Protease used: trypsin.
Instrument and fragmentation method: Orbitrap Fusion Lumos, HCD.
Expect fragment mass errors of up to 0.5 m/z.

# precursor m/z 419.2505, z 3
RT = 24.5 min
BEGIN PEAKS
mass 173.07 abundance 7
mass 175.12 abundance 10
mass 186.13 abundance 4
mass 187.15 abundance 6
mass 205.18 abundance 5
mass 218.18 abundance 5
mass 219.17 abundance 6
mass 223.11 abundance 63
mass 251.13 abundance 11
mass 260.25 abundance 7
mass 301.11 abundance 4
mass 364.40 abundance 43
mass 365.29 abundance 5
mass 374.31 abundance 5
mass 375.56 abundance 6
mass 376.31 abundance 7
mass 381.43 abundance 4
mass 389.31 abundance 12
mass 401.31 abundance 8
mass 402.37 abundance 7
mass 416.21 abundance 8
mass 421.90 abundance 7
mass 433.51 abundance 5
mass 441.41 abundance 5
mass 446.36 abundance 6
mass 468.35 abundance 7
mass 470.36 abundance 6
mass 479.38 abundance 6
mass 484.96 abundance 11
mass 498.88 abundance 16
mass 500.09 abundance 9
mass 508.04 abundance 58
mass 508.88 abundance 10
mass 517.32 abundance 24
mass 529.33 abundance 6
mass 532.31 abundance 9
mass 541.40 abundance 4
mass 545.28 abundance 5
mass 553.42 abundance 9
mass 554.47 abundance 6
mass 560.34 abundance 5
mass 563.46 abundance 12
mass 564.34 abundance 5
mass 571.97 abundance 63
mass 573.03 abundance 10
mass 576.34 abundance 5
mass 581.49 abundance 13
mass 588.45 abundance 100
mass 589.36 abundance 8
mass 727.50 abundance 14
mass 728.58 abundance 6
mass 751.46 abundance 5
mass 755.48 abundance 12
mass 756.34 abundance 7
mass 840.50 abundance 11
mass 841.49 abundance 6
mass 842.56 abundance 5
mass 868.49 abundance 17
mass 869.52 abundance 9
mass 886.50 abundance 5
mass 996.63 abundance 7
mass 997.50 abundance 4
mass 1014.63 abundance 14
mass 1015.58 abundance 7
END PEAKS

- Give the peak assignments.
    260.25 y2
  364.40 y6²⁺
  421.90 y7²⁺
  470.36 y4
  479.38 y8²⁺
  498.88 b9²⁺ or y9-H2O²⁺
  508.04 y9²⁺
  529.33 b5
  571.97 y10²⁺
  727.50 y6
  728.58 y6 iso1
  996.63 b9
  997.50 b9 iso1
  1014.63 y9
  1015.58 y9 iso1

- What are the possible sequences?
  IKGDDTRPLLK (secure)